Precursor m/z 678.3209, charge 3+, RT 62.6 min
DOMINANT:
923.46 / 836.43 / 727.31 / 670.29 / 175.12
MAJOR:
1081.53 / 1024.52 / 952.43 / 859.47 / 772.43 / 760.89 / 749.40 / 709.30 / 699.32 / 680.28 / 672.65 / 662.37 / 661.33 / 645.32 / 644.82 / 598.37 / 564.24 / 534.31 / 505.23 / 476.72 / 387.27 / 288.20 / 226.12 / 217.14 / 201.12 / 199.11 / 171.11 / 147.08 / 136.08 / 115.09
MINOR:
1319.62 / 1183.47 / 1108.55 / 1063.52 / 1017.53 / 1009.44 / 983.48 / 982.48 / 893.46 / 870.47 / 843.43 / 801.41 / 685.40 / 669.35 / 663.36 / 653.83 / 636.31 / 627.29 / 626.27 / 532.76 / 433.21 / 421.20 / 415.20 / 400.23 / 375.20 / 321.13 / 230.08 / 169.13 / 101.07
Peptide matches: {"TPSFMYPQGTSSSQM[Oxidation]VLR": "99%"}
Monoisotopic mass: 2031.9394 Da; Error: +0.7 ppm; Backbone bonds with an ion: 14 of 17; Measured neutral mass: 2031.941 Da
Ions assigned: y1 175.12, y2 288.20, y3 387.27, y4 534.31, y5 662.37, y6 749.40, y6^2+ 375.20, y7 836.43, y8 923.46, y9 1024.52, y10 1081.53, y12^2+ 653.83, b2 199.11, b4 433.21, b5 564.24, b6 727.31, b8 952.43, b9 1009.44, y5-CH4SO 598.37, y6-CH4SO 685.40, y7-CH4SO 772.43, y8-CH4SO 859.47, y10-CH4SO 1017.53, y10-H2O 1063.52, y10-NH3^2+ 532.76, y12-H2O^2+ 644.82, y12-NH3^2+ 645.32, b4-H2O 415.20, b6-H2O 709.30, a2 171.11, a6 699.32, prec-NH3^3+ 672.65, int PQ 226.12, int PSFMY 626.27, imm. Q 101.07, imm. Y 136.08

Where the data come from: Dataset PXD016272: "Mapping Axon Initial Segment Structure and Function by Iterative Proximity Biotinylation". Species: Rattus norvegicus. Biotin-treated DIV14 neurons expressing BirA* fusions; streptavidin bead capture, on-bead reduction, alkylation and trypsin digestion, C18 ZipTip cleanup; nanoLC on 15-cm EasySpray C18, 90-min gradient, Q Exactive Plus data-dependent top-10 HCD, spectral counting. Recorded for this sample: strain: Sprague-Dawley; material: primary hippocampal neurons; extract: streptavidin pull-down of biotinylated proteins. Enzyme: trypsin. Fragmentation mode: HCD.